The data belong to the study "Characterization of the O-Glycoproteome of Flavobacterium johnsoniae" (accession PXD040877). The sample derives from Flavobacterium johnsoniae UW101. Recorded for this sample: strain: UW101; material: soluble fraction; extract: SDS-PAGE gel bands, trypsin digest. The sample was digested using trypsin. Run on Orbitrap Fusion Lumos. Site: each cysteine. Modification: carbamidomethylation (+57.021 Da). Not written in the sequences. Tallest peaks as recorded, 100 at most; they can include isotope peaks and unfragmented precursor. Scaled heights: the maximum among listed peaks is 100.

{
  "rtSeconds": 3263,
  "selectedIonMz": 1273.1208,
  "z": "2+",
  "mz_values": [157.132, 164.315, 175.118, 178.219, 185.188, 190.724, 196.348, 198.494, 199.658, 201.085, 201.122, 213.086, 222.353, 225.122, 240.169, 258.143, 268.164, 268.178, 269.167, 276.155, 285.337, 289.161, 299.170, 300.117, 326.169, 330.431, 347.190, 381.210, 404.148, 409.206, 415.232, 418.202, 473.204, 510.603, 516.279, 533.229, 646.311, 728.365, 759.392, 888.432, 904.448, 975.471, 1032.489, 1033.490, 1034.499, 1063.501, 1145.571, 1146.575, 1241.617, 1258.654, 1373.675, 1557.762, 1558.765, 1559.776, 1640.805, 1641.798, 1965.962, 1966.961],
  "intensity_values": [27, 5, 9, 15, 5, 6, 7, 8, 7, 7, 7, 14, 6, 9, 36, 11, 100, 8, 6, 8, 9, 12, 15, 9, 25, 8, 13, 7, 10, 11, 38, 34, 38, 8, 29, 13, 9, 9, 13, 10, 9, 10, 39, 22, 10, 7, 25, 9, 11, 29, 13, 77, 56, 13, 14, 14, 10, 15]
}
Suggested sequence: [Delta:H(2)C(2)]-IQFTPDLM[Oxidation]PSDILGSEILDENR (prob. 90%)
Mods: an acetaldehyde adduct on the N-terminus and oxidation on M8
Theoretical neutral mass: 2544.2418 Da
Matched intensity: 78%
Bonds covered: 17 of 21
Source protein: ATPase associated with various cellular activities, AAA_3 (Fjoh_1950, A5FII6)
Residues: 73-94
Species: Flavobacterium johnsoniae
Neutral mass: 2544.227 Da
Residues whose order the peaks leave open: I1-Q2, P5-D6, L7-M8, P9-S10
Marked peaks: 175.118 y1, 213.086 int. PD, 240.169 a2, 258.143 int. LGS, 268.164 b2, 269.167 b2 M+1, 289.161 y2, 300.117 int. PSD, 326.169 int. PDL, 415.232 b3, 418.202 y3, 473.204 int. PDLM[Oxidation], 516.279 b4, 533.229 y4, 646.311 y5, 728.365 b6, 759.392 y6, 888.432 y7, 975.471 y8, 1032.489 y9, 1033.490 y9 M+1, 1034.499 y9 M+2, 1145.571 y10, 1146.575 y10 M+1, 1241.617 y11-NH3, 1258.654 y11, 1373.675 y12, 1557.762 y14, 1558.765 y14 M+1, 1559.776 y14 M+2, 1640.805 y15-CH4SO, 1641.798 y15-CH4SO M+1, 1965.962 y18-CH4SO, 1966.961 y18-CH4SO M+1